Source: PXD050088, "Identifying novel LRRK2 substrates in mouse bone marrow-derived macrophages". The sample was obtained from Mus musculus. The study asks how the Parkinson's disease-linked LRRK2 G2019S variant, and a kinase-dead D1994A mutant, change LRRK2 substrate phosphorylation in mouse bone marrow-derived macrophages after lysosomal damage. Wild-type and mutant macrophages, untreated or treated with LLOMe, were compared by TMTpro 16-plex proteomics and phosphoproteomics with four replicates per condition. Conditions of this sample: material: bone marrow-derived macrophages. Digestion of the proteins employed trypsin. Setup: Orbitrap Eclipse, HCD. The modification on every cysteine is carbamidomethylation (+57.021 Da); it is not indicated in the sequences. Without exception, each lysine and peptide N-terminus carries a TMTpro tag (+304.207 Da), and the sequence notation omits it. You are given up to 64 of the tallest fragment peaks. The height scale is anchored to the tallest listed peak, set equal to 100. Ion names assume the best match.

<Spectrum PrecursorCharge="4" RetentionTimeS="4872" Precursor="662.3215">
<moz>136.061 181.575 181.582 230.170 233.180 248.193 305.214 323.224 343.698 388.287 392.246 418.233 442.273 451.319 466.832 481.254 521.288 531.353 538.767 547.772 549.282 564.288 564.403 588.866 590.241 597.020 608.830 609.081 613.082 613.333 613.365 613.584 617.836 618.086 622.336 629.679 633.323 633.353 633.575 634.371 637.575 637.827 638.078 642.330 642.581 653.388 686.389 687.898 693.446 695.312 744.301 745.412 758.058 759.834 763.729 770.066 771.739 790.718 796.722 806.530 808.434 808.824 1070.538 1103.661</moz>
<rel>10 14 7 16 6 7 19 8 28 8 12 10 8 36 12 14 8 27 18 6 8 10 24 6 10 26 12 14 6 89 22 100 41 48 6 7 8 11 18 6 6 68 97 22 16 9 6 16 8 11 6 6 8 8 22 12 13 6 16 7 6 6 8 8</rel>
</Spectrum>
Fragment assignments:
y1+ +K 451.319
y2+ +L 564.403
y5++ +VLR 466.832
y6++ +E 531.353
y7++ +D 588.866
y8++ +E 653.388
b1+ +S 392.246
b2+ +E 521.288
b5++ +SAR 418.233
y9-H3PO4++ 687.898
y10-H3PO4++ 745.412
b7-H3PO4++ 481.254
b8-H3PO4++ 538.767
b11-H3PO4++ 744.301
b12-H3PO4++ 808.824
p-H3PO4++++ 637.827
whole tag 305.214
p-H3PO4++++ isotope 638.078
Peptide call: SESARGS[+79.9663]DS[+79.9663]EDEVLRLK
Probability: 0.90
Competing matches: SES[+79.9663]ARGSDS[+79.9663]EDEVLRLK (0.05)
Positional isomers that this scan does not fully resolve.
PTMs: phosphorylation on S7 and phosphorylation on S9; Calculated mass: 2645.2596 Da; Error: -1.0 ppm; Intensity explained: 35%; Bonds covered: 9 of 16; Protein match: RNA polymerase-associated protein LEO1 (Leo1, Q5XJE5); Protein positions: 272-288; Order not shown by the fragments: S3-R5, G6-S9, V13-R15